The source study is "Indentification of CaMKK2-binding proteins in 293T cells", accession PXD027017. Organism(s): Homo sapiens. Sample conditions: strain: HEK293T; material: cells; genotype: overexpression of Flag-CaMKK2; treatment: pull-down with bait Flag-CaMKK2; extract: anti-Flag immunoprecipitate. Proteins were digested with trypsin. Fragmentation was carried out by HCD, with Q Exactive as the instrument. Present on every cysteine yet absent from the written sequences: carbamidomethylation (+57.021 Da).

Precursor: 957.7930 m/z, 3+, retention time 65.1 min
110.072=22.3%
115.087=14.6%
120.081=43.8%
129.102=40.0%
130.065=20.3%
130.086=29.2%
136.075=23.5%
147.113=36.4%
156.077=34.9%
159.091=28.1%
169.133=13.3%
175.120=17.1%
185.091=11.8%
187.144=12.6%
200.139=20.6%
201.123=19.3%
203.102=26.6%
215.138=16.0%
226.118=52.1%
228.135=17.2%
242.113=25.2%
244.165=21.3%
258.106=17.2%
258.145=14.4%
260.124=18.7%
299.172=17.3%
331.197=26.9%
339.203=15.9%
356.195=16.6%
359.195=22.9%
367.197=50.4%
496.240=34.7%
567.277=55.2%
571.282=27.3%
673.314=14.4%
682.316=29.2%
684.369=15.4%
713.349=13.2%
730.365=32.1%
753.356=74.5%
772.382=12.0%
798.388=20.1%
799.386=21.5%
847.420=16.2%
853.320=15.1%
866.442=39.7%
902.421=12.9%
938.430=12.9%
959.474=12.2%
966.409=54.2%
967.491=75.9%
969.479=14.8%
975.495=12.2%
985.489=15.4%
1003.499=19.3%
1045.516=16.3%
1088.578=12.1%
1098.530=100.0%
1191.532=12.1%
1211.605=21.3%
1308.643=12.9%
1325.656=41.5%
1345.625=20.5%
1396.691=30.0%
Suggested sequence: M(ox)HPNNENLPQLANM(ox)FLQYLSQSLH
Confidence in the match: probable
PTMs: oxidation on M1 and oxidation on M14; Monoisotopic mass: 2870.3480 Da; Precursor error: +3.2 ppm; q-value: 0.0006; From protein: Protein KTI12 homolog (KTI12, Q96EK9); Position in protein: 331-354; Organism: Homo sapiens; Residues the ladder does not order: M1-N7, P9-Q10, L11-F15, S20-Q21, S22-L23
Assigned peaks:
| m/z | ion |
|---|---|
| 966.409 | b8 |
| 120.081 | imm. F |
| 156.077 | y1 |
| 571.282 | y5 |
| 136.075 | imm. Y |
| 110.072 | imm. H |
| 356.195 | y3 |
| 847.420 | y7 |
| 684.369 | y6 |
| 853.320 | b7 |
| 975.495 | y8 |
| 1191.532 | b10 |
| 1088.578 | y9 |